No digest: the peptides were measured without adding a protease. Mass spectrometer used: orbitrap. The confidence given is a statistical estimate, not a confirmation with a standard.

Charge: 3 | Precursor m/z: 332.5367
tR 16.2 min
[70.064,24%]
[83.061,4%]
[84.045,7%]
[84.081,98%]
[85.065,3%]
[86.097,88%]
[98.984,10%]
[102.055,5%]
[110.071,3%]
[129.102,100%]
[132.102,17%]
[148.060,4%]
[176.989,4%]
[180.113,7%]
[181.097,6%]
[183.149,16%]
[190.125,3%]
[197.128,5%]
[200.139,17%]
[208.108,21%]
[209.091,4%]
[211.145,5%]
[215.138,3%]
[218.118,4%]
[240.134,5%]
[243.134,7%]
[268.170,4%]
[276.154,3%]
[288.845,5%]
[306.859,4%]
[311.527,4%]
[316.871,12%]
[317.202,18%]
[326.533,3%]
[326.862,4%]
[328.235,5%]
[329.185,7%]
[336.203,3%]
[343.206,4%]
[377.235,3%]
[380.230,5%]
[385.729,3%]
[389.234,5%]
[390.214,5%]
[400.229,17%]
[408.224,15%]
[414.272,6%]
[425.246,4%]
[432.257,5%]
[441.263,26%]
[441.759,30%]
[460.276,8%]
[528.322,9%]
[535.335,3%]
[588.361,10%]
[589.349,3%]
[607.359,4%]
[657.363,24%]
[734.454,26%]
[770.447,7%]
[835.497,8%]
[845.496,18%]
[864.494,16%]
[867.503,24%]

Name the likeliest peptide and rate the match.
KPIEKGPRA
Posterior probability: 90%

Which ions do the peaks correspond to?
70.064: imm. P, 84.045: imm. E-H2O, 84.081: imm. K-NH3, 86.097: imm. L/I, 102.055: imm. E, 326.533: parent-H2O+++, 326.862: parent-NH3+++, 329.185: y6++, 343.206: y3, 385.729: y7++, 400.229: y4, 425.246: y8-H2O++, 528.322: y5, 657.363: y6, 770.447: y7, 867.503: y8

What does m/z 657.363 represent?
The m/z 657.363 peak is y6, meaning the last 6 residues (EKGPRA), charge 1+.